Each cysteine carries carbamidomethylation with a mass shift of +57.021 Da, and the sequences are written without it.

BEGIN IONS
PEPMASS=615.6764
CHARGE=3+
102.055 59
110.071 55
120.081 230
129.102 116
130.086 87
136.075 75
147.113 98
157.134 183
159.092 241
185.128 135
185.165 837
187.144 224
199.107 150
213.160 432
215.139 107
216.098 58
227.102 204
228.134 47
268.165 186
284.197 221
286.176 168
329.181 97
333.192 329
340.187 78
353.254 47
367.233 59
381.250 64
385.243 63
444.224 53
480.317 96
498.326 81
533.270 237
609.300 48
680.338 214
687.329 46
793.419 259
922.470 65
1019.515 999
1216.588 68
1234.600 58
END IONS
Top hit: LVAITLNTPELFAEWK
Certainty: 0.95
Mods: none; Formula: C88H137N19O24; Calculated mass: 1844.0084 Da; Precursor mass error: -0.5 ppm; Share of listed intensity explained: 96%; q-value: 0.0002; Protein match: Aspartate aminotransferase (got1, Q7ZUW8); Protein positions: 303-318
Identified fragments:
147.11	y1
333.19	y2
533.27	y4
680.34	y5
793.42	y6
922.47	y7
1019.52	y8
1234.60	y10
213.16	b2
284.20	b3
498.33	b5
129.10	y1-H2O
130.09	y1-NH3
444.22	y3-H2O
1216.59	y10-H2O
609.30	y10-NH3++
480.32	b5-H2O
185.17	a2
157.13	internal-AI-CO
185.13	internal-AI
187.14	internal-IT-CO
199.11	internal-TP
215.14	internal-IT
216.10	internal-NT
227.10	internal-PE
228.13	internal-LN
268.17	internal-AIT-H2O
286.18	internal-AIT
329.18	internal-TLN
340.19	internal-PEL
385.24	internal-VAIT
687.33	internal-PELFAE
102.06	immonium E
120.08	immonium F
159.09	immonium W

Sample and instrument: Taxonomy: Danio rerio. The sample: material: larval heads. The enzyme used for digestion was trypsin. Spectra were acquired on Q Exactive. Note that fragments of known charge are reported as if singly charged.